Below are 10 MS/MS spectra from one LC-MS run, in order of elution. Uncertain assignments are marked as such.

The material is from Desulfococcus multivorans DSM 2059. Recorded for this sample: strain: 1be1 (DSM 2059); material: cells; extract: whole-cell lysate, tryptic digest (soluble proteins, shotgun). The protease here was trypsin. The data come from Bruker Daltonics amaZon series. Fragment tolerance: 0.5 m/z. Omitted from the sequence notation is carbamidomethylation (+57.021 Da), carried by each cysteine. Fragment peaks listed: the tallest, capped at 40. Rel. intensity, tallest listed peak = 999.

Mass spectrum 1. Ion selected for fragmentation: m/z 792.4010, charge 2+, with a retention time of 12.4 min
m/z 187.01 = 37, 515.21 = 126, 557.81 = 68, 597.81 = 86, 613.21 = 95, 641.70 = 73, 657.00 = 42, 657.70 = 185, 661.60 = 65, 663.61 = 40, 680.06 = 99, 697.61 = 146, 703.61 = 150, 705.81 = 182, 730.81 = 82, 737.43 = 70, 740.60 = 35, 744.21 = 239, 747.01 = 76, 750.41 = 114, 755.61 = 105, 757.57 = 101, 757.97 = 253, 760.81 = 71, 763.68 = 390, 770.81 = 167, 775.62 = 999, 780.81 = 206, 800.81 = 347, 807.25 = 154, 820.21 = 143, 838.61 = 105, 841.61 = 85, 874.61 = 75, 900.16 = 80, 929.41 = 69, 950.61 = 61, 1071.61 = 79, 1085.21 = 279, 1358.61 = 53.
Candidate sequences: not identified

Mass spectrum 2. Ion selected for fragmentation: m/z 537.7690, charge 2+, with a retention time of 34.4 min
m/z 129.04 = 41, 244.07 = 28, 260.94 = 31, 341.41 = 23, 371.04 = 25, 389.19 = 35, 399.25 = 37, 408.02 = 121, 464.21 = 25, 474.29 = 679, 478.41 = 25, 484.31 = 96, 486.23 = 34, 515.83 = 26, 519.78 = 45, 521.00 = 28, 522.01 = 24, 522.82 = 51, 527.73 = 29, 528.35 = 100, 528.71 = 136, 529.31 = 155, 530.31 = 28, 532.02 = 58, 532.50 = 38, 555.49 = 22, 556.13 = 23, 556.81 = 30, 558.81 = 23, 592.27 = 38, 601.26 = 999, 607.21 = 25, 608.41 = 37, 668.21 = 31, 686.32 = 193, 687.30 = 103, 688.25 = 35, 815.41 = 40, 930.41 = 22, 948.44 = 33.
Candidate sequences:
1. MEKPDPMAR (55%)
Peak assignments:
260.94,b2
389.19,b3
408.02,y7²⁺
474.29,y4
486.23,b4
528.71,precursor-H2O²⁺
601.26,b5
686.32,y6
687.30,y6 13C

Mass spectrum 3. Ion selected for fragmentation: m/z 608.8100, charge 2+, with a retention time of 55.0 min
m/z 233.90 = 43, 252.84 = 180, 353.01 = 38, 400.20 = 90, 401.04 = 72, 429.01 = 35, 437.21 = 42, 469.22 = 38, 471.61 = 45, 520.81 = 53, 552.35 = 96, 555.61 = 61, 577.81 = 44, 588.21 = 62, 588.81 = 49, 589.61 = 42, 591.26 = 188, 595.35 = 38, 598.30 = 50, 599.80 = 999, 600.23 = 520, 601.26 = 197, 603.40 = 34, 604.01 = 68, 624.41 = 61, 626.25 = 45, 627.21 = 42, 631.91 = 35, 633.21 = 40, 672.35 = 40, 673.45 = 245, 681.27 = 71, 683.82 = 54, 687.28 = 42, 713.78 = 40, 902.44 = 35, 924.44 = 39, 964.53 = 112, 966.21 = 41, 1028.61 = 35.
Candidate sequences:
1. DHFSEINNLK (25%)
Peak assignments:
252.84,b2
400.20,b3
469.22,b4-H2O
588.21,a5
598.30,b5-H2O
599.80,precursor-H2O²⁺
964.53,y8

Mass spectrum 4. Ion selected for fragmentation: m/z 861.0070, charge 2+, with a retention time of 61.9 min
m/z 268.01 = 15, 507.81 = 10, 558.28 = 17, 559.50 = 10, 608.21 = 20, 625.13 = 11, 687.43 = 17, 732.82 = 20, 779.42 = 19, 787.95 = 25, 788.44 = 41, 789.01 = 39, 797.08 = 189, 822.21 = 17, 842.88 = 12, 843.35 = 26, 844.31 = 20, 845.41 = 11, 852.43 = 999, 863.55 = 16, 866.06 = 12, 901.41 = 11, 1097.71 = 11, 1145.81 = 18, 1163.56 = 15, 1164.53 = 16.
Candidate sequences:
1. ERNPKPIQAEALVQK (80%)
Peak assignments:
608.21,b5-NH3

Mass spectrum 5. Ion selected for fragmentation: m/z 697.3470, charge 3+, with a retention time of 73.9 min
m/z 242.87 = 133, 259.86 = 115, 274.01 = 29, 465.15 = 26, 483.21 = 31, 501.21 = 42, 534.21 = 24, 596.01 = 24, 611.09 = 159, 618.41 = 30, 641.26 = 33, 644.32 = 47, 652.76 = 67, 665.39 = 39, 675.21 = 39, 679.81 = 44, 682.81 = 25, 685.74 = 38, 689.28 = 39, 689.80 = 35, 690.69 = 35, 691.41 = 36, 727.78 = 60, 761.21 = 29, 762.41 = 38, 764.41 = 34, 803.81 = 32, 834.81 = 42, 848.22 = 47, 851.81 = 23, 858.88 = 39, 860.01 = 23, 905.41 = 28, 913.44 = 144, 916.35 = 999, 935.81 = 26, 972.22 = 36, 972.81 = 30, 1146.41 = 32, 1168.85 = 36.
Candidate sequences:
1. VCPQEIQCEGQCVLNKK (80%)
Peak assignments:
259.86,b2
611.09,y15³⁺
618.41,y10²⁺
665.39,b11²⁺
916.35,y15²⁺

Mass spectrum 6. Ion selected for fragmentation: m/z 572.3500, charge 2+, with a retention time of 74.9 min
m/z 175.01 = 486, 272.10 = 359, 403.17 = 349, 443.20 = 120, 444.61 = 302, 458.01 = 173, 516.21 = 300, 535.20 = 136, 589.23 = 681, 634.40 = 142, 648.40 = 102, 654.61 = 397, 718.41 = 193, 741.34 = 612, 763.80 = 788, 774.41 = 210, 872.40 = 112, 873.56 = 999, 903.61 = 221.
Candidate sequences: not identified

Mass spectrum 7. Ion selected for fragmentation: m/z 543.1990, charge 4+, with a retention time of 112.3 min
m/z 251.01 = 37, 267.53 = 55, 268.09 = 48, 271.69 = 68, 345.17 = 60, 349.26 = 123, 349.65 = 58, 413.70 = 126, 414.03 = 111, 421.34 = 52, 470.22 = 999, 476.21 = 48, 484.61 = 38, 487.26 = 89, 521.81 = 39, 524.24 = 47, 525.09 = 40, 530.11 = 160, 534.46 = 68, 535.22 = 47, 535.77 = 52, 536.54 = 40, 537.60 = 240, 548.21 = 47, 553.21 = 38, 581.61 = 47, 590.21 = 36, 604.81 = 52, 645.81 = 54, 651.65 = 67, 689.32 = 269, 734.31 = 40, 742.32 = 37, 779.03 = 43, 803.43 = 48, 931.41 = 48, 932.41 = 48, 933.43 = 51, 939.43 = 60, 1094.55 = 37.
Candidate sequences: unassigned

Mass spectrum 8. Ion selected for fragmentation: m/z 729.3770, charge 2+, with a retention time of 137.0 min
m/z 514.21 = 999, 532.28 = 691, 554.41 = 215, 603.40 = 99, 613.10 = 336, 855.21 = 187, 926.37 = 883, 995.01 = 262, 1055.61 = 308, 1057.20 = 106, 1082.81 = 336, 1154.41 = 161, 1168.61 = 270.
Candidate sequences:
1. SAIEAALQAANENR (55%)
Peak assignments:
514.21,y4-H2O
532.28,y4
603.40,y5
855.21,b9
926.37,b10
1057.20,y10
1168.61,y11-H2O

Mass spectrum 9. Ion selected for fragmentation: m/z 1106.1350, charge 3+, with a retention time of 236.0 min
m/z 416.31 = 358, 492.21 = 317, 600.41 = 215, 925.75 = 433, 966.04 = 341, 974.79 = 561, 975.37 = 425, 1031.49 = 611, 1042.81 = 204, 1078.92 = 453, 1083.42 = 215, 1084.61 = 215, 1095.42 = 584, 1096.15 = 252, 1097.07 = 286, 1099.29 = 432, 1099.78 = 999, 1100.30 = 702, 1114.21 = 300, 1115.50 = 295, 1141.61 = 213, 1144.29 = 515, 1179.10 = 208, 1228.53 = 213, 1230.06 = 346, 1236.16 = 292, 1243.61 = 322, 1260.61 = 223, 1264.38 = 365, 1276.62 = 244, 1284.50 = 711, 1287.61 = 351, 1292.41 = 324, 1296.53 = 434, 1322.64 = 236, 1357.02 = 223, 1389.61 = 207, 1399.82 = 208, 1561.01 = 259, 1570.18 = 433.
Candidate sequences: no reliable match

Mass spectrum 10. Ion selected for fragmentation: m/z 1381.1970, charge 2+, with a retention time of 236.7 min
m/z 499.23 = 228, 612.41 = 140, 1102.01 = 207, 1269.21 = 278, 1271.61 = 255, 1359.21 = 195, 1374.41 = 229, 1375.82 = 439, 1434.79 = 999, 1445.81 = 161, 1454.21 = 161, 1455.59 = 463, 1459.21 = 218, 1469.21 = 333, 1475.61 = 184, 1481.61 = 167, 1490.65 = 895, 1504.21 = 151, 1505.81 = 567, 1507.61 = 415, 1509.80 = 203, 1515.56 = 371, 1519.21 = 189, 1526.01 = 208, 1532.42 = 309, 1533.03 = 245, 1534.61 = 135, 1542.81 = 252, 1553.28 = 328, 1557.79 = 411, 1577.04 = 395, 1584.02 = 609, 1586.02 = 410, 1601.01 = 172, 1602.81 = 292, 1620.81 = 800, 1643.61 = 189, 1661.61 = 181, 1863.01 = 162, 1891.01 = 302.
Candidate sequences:
1. [Gln->pyro-Glu]-QILPCAAYLQGEYGINDLFIGVPVK (90%)
Peak assignments:
499.23,y5
612.41,y6
1269.21,y23²⁺
1271.61,y12
1434.79,y13
1490.65,b13
1602.81,y15-H2O
1620.81,y15